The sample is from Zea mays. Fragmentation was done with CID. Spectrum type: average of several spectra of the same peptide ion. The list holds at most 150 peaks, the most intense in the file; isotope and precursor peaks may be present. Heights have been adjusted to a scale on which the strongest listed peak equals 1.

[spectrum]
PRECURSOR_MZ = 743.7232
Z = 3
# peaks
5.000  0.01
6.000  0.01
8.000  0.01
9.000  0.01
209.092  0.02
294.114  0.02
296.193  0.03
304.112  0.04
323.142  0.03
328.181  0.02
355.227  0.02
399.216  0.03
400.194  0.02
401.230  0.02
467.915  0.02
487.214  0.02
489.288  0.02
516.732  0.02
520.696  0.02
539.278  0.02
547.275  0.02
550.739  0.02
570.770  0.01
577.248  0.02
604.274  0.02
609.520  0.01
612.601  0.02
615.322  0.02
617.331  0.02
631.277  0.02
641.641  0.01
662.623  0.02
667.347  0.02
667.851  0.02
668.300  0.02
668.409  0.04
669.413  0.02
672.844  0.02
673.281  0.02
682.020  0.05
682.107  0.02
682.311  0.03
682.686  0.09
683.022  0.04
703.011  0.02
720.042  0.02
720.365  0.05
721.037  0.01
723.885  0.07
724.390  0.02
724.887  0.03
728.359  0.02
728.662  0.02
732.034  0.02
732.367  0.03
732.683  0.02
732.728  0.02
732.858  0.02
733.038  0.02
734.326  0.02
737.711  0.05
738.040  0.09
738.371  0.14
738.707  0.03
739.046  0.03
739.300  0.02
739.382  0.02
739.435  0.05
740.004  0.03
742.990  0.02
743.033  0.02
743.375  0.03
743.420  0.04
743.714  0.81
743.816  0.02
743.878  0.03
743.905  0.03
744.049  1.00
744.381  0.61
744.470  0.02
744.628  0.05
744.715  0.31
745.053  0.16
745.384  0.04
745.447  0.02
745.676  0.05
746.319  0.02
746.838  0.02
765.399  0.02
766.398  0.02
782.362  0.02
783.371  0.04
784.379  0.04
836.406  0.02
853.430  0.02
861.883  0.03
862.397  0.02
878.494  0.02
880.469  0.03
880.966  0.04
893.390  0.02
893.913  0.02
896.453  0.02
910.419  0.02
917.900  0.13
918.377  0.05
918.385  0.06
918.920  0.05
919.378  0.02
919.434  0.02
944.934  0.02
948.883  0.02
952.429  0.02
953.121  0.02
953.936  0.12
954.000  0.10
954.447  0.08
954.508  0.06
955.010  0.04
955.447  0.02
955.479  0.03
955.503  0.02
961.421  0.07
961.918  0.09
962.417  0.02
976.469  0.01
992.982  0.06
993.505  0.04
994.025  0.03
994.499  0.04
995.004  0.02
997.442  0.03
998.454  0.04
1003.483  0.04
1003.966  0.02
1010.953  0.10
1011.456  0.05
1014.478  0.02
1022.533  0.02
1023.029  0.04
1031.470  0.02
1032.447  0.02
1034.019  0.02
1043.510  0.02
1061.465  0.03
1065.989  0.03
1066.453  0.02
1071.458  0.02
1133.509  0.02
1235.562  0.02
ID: ANHFLAELPDKDLIQYDVK (99%)
Monoisotopic mass: 2228.1477 Da
Share of listed intensity explained: 27%
Bond coverage: 10 of 18
Order taken from the database: L5-E7, D10-D12, I14-Q15, Y16-K19
Fragment annotation:
765.399 → y6
878.494 → y7 +L
667.347 → y11^2
723.885 → y12^2 +L
880.469 → y15^2 +LAE
954.000 → y16^2 +F
1022.533 → y17^2 +H
682.020 → y17^3
720.042 → y18^3 +N
323.142 → b3 +ANH
783.371 → b7
896.453 → b8 +L
993.505 → b9 +P
732.858 → b13^2
853.430 → b15^2 +IQ
976.469 → b9-17
737.711 → precursor-18^3
738.040 → precursor-17^3
743.714 → precursor^3
667.851 → y11^2 13C
724.390 → y12^2 13C
724.887 → y12^2 13C2
738.371 → precursor-17^3 13C
738.707 → precursor-17^3 13C2
739.046 → precursor-17^3 13C3
766.398 → y6 13C
784.379 → b7 13C
880.966 → y15^2 13C
954.508 → y16^2 13C
955.010 → y16^2 13C2
955.503 → y16^2 13C3
994.499 → b9 13C